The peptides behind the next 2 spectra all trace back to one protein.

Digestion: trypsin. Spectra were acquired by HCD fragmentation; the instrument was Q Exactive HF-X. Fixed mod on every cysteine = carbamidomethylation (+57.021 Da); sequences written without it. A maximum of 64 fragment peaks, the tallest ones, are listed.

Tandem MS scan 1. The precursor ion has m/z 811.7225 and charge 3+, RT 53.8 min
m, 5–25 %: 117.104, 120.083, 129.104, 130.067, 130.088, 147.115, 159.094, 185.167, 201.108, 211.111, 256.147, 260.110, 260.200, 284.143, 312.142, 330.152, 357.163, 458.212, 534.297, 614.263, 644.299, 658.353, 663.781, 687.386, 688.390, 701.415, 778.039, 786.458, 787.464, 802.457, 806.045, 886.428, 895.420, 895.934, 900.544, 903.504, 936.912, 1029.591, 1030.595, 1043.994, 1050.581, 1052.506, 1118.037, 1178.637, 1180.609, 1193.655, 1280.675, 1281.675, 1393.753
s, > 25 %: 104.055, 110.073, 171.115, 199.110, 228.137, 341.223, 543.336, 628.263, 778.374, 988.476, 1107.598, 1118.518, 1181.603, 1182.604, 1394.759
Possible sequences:
  TPMQWTDEEHAGFTTGTPWLK [near certain, 99%]
Annotated peaks:
imm(H)	110.073
y4	543.336
a2	171.115
y17 2+	988.476
y10	1107.598
imm(M)	104.055
y20 3+ iso1	778.374
b2	199.110
b10 2+	628.263
b4	458.212
y1	147.115
y11	1178.637
y18-NH3 2+	1043.994
y8	903.504
y2	260.200
b5	644.299
y20 3+	778.039
int. PMQ	357.163
b3-H2O	312.142
int. PW	284.143
int. MQ	260.110
y1-H2O	129.104
y7	802.457
parent-NH3 3+	806.045
b11 2+	663.781
b3	330.152
y18 2+	1052.506
y1-NH3	130.088
y12 2+	658.353
b17-H2O 2+	936.912
int. PW-CO	256.147
y16-H2O 2+	886.428
y9	1050.581
imm(W)	159.094
imm(F)	120.083

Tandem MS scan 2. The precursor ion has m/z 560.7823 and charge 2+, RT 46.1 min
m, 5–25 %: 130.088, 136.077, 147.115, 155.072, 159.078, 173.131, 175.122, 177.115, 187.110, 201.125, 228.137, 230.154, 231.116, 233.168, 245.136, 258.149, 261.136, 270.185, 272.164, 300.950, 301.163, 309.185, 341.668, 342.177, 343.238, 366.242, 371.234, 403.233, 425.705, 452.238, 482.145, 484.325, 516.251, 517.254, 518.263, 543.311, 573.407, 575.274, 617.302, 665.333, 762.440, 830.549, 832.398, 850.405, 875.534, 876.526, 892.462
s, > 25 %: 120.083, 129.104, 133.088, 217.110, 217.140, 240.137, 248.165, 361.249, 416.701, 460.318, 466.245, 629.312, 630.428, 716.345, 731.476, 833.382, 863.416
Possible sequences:
  GSIFSYYQR [near certain, 99%]
Annotated peaks:
y6	863.416
y5	716.345
b3-H2O	240.137
imm(F)	120.083
y4	629.312
y3	466.245
b3	258.149
y1	175.122
imm(Y)	136.077
a3	230.154

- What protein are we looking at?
  Alpha,alpha-phosphotrehalase (treC, A0AAW9K4P6, Carnobacterium maltaromaticum).

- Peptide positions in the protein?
  TPMQWTDEEHAGFTTGTPWLK (415-435), GSIFSYYQR (452-460).

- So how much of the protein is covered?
  30 of 552 residues, which is 5%.